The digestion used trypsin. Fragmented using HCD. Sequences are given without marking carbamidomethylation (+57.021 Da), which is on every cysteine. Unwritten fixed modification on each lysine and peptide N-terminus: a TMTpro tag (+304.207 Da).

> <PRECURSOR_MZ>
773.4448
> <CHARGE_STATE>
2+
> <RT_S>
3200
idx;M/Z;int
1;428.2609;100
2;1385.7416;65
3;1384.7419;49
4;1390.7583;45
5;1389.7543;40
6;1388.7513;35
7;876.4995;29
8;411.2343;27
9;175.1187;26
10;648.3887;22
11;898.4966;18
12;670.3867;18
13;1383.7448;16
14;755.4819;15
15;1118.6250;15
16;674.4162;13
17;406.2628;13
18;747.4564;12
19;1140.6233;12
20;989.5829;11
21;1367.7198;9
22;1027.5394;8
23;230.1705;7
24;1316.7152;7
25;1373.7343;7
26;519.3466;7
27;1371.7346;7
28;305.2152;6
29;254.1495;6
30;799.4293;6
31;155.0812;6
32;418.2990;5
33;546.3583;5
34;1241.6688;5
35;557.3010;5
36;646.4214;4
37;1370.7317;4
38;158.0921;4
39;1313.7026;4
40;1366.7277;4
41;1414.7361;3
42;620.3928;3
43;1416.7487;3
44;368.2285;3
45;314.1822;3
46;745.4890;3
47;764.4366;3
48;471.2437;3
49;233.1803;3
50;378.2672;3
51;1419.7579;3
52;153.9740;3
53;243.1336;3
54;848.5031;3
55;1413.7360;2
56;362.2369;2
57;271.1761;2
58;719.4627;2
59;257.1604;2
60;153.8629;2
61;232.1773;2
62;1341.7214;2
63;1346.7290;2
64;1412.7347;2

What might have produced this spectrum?
TLEVEIEPGVR
Conf.: 99%

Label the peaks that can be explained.
ion	m/z
y1	175.1187
y4	428.2609
y5	557.3010
y6	670.3867
y7	799.4293
y8	898.4966
y9	1027.5394
y10	1140.6233
b1	406.2628
b2	519.3466
b3	648.3887
b4	747.4564
b5	876.4995
b6	989.5829
b7	1118.6250
y1-NH3	158.0921
y2-NH3	257.1604
y3-NH3	314.1822
y4-NH3	411.2343
a1	378.2672
a3	620.3928
a4	719.4627
a5	848.5031
parent-H2O(2+)	764.4366
int(PG)	155.0812
int(LE)	243.1336
int(PGV)	254.1495
int(LEVE)	471.2437
tag ion	305.2152

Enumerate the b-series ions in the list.
b1, b2, b3, b4, b5, b6 and b7.

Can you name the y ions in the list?
y1, y4, y5, y6, y7, y8, y9 and y10.